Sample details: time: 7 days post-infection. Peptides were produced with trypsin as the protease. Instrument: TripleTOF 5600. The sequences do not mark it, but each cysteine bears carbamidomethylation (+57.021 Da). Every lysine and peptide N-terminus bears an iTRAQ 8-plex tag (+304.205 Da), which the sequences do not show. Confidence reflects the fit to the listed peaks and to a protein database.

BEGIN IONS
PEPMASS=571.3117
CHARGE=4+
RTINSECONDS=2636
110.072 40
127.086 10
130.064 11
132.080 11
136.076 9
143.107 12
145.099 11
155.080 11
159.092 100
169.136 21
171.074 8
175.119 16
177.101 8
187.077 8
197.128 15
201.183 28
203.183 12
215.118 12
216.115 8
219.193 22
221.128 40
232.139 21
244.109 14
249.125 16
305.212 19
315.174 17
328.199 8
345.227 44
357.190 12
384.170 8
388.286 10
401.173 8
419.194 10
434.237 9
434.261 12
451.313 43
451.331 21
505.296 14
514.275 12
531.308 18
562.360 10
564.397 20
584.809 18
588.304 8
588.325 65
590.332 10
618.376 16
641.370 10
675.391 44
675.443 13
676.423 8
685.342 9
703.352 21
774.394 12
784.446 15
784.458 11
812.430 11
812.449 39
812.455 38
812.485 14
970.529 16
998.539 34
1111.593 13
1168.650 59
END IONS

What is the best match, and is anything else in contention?
EALGHWLGLLNADGWIGR [very strong]

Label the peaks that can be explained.
ion	m/z
imm(W)	159.092
y(5)	588.325
b(8)	1168.650
y(3)	345.227
b(4)	675.391
imm(H)	110.072
b(5)	812.455
b(6)	998.539
y(2)	232.139
y(6)	703.352
tag ion	305.212
y(4)	531.308
b(3)	618.376
y(1)	175.119
b(2)	505.296
internal-GW	244.109
y(7)	774.394
y(4)-NH3	514.275
internal-WLG	357.190
b(1)	434.261
a(5)	784.458
b(9)++	641.370
y(6)-H2O	685.342
internal-GW-CO	216.115
y(3)-NH3	328.199

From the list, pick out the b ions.
b1, b2, b3, b4, b5, b6, b8 and b9.

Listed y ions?
y1, y2, y3, y4, y5, y6 and y7.